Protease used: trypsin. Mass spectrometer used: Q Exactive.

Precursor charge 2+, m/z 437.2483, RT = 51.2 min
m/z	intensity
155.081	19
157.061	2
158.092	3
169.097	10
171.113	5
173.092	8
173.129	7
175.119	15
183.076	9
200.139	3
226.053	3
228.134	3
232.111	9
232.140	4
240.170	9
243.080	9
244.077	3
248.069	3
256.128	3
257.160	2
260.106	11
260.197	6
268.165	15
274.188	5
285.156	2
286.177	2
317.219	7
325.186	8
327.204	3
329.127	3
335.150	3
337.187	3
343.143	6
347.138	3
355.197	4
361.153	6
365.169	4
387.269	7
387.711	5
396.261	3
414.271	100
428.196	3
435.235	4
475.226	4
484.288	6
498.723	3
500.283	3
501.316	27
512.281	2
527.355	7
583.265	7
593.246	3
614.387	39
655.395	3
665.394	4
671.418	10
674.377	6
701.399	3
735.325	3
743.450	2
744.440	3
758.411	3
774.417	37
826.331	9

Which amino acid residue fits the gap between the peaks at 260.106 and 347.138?
Gap of 87.032 observed, consistent with residue mass 87.032 for serine (S).

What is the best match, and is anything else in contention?
VC(+57.02)SLPGIK
P(correct): 0.99

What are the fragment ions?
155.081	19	internal PG
157.061	2	n/a
158.092	3	n/a
169.097	10	n/a
171.113	5	internal GI
173.092	8	n/a
173.129	7	n/a
175.119	15	n/a
183.076	9	n/a
200.139	3	n/a
226.053	3	n/a
228.134	3	n/a
232.111	9	a2
232.140	4	n/a
240.170	9	n/a
243.080	9	n/a
244.077	3	n/a
248.069	3	internal C(+57.02)S
256.128	3	n/a
257.160	2	n/a
260.106	11	b2
260.197	6	y2
268.165	15	internal LPG
274.188	5	n/a
285.156	2	n/a
286.177	2	n/a
317.219	7	y3
325.186	8	n/a
327.204	3	n/a
329.127	3	b3-H2O
335.150	3	n/a
337.187	3	n/a
343.143	6	internal C(+57.02)SL-H2O
347.138	3	b3
355.197	4	internal SLPG
361.153	6	internal C(+57.02)SL
365.169	4	n/a
387.269	7	n/a
387.711	5	y7^2+
396.261	3	y4-H2O
414.271	100	y4
428.196	3	n/a
435.235	4	n/a
475.226	4	n/a
484.288	6	n/a
498.723	3	n/a
500.283	3	n/a
501.316	27	n/a
512.281	2	n/a
527.355	7	y5
583.265	7	n/a
593.246	3	n/a
614.387	39	y6
655.395	3	n/a
665.394	4	n/a
671.418	10	n/a
674.377	6	n/a
701.399	3	n/a
735.325	3	n/a
743.450	2	n/a
744.440	3	n/a
758.411	3	n/a
774.417	37	y7
826.331	9	n/a